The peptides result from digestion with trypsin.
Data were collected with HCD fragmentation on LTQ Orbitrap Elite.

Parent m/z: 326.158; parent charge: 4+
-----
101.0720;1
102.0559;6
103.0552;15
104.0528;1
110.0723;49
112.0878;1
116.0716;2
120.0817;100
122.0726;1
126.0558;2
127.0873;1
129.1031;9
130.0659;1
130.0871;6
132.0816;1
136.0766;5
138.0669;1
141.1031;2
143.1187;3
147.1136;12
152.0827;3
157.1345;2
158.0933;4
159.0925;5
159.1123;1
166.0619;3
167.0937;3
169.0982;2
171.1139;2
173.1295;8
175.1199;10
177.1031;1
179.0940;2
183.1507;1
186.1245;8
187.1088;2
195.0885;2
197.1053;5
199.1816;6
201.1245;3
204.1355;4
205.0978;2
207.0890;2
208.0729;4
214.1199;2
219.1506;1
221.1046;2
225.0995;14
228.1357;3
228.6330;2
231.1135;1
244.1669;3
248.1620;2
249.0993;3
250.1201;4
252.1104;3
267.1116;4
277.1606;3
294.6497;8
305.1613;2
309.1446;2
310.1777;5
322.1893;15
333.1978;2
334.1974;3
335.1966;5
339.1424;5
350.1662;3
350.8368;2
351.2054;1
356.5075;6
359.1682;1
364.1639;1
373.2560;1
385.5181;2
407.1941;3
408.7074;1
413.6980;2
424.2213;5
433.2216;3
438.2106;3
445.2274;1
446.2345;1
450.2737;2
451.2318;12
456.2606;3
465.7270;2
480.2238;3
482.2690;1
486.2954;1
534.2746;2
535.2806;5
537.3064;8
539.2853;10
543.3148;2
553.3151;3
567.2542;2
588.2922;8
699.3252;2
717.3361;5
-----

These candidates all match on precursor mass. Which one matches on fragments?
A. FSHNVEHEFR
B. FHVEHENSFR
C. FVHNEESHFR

FSHNVEHEFR, listed as A.

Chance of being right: 0.99
Annotation:
102.0559: immonium E
110.0723: immonium H
112.0878: immonium R-NH3
120.0817: immonium F
158.0933: y1-NH3
175.1199: y1
186.1245: NV-CO internal
197.1053: SH-CO internal
207.0890: SH-H2O internal
214.1199: NV internal
225.0995: SH internal
249.0993: EH-H2O internal
252.1104: HN internal
267.1116: EH internal
294.6497: y4 2+
305.1613: y2-NH3
322.1893: y2
339.1424: SHN internal
350.1662: y5-H2O 2+
356.5075: y8 3+
359.1682: y5 2+
385.5181: y9 3+
408.7074: y6 2+
433.2216: y3-H2O
438.2106: SHNV internal
451.2318: y3
465.7270: y7 2+
480.2238: HNVE internal
588.2922: y4
699.3252: y5-H2O
717.3361: y5